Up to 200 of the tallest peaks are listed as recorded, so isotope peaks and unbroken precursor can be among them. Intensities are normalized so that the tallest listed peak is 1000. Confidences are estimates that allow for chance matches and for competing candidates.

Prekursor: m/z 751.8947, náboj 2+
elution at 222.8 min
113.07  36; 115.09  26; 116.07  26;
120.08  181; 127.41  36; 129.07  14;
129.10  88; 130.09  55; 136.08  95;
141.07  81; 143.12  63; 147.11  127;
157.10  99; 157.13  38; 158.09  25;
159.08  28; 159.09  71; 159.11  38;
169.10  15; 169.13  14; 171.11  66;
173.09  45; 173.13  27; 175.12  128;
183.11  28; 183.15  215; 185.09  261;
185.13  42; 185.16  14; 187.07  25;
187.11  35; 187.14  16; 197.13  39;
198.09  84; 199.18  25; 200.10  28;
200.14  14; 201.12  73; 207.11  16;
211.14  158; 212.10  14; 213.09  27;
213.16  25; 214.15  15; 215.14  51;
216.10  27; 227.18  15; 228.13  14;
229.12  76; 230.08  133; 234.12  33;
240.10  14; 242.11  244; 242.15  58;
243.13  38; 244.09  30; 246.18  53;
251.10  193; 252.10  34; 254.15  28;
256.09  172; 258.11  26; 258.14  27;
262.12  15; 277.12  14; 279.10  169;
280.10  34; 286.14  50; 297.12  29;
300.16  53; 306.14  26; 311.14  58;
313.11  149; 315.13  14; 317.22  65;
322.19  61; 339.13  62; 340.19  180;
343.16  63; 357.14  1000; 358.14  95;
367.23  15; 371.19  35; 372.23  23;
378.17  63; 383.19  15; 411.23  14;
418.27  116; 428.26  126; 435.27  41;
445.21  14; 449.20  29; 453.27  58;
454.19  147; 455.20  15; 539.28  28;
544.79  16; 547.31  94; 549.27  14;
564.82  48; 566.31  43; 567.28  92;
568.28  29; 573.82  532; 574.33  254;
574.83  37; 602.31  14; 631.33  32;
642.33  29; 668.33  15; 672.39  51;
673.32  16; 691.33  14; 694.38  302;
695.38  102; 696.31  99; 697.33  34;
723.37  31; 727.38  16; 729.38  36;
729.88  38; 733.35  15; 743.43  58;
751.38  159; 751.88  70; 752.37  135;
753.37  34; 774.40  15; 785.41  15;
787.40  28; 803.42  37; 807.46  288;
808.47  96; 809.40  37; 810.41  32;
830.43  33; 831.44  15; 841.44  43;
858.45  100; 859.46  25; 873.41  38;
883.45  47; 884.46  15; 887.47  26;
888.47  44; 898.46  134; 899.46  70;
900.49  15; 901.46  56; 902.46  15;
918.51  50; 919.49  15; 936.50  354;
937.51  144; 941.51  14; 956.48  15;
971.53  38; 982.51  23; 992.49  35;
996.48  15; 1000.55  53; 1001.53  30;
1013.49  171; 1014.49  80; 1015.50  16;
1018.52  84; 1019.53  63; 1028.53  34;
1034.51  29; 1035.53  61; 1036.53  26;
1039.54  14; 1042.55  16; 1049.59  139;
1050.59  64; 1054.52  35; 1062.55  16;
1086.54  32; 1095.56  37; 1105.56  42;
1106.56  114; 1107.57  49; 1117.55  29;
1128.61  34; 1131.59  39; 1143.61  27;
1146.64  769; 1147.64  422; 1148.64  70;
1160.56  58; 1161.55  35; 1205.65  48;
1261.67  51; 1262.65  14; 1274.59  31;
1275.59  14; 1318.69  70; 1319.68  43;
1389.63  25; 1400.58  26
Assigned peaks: imm(F) (120.08); y1-H2O (129.10); y1-NH3 (130.09); internal-AV-CO (143.12); y1 (147.11); a2 (157.10); internal-AV (171.11); internal-TA (173.09); internal-PL-CO (183.15); b2 (185.09); internal-PL (211.14); internal-DP (213.09); internal-LE-CO (215.14); internal-GGD (230.08); b3 (242.11); internal-LE (243.13); y2 (246.18); internal-FE (277.12); y3 (317.22); b4-H2O (339.13); internal-PLE (340.19); b4 (357.14); b4 iso1 (358.14); internal-FET (378.17); internal-GDPL (383.19); y4 (418.27); internal-FETA (449.20); internal-PLEL (453.27); b5 (454.19); y5 (547.31); b6-H2O (549.27); y10-H2O²⁺ (564.82); b6 (567.28); b6 iso1 (568.28); y10²⁺ (573.82); y10²⁺ iso1 (574.33); y10²⁺ iso2 (574.83); y11²⁺ (631.33); a7 (668.33); y6 (694.38); y6 iso1 (695.38); b7 (696.31); internal-PLELFE (729.38); y7 (807.46); y7 iso1 (808.47); b8 (809.40); b8 iso1 (810.41); y8 (936.50); y8 iso1 (937.51); b9 (956.48); y9 (1049.59); y9 iso1 (1050.59); y10 (1146.64); y10 iso1 (1147.64); y10 iso2 (1148.64); y11 (1261.67); y12 (1318.69); y12 iso1 (1319.68)
Ranked matches: {"[+26.0157]-TGGDPLELFETAVK": 0.90}
Monoisotopic mass: 1501.7664 Da; Error: +5.6 ppm; Intensity explained: 57%; Precursor neutral mass: 1501.775 Da; Order taken from the database: T1-G2

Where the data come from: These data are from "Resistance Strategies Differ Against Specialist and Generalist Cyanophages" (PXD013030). Conditions of this sample: organism: Synechococcus; treatment: cyanophage infection. Protease for the digest: trypsin. Instrument = Q Exactive; fragmentation = HCD.